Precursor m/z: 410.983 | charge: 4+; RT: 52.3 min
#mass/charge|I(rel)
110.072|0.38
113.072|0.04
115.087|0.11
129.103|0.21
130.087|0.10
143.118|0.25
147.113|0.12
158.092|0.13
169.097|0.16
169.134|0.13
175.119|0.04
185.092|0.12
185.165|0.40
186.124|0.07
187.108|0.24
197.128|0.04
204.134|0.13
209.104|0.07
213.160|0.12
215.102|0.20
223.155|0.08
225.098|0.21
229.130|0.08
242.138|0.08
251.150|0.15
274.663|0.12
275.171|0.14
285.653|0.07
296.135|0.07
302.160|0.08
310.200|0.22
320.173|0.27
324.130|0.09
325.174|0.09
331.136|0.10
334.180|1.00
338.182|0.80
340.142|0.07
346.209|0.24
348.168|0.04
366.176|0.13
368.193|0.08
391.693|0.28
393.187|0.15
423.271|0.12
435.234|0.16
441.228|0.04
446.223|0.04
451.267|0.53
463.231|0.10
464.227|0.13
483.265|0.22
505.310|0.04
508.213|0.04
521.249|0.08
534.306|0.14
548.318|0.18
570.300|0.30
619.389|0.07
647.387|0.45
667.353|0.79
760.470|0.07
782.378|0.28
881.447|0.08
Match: LSHLPVIVDPSHAAGK [99%]
Cleavages seen: 13 of 15; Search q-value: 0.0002; From protein: 3-deoxy-D-arabino-heptulosonate 7-phosphate synthase (aroF1, Q187E1); Position in protein: 261-276; Species: Clostridioides difficile; Observed mass: 1639.903 Da; Stretches of unproven order: L1-H3
What each peak is:
110.072 → immonium H
129.103 → y1-18
130.087 → y1-17
147.113 → y1
169.134 → int PV-28
185.092 → int PS
185.165 → int VI-28
186.124 → y2-18
187.108 → y2-17
197.128 → int PV
204.134 → y2
209.104 → int HA
213.160 → int VI
215.102 → int VD
223.155 → int HL-28
225.098 → int SH
242.138 → y5^2
251.150 → int HL
274.663 → b5^2
275.171 → y3
285.653 → y6^2
296.135 → int SHA
320.173 → b3-18
325.174 → y7-18^2
334.180 → y7^2
338.182 → b3
346.209 → y4
391.693 → y8^2
393.187 → int PSHA
423.271 → a4
435.234 → int SHLP
441.228 → y9^2
451.267 → b4
464.227 → int PSHAA
483.265 → y5
521.249 → int PSHAAG
548.318 → b5
570.300 → y6
619.389 → a6
647.387 → b6
667.353 → y7
760.470 → b7
782.378 → y8
881.447 → y9

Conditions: Organism(s): Clostridioides difficile 630. Sample conditions: strain: 630; material: spores; extract: total spore proteins, urea 8 M. Cleaved with trypsin. Which instrument and fragmentation? Q Exactive HF and HCD.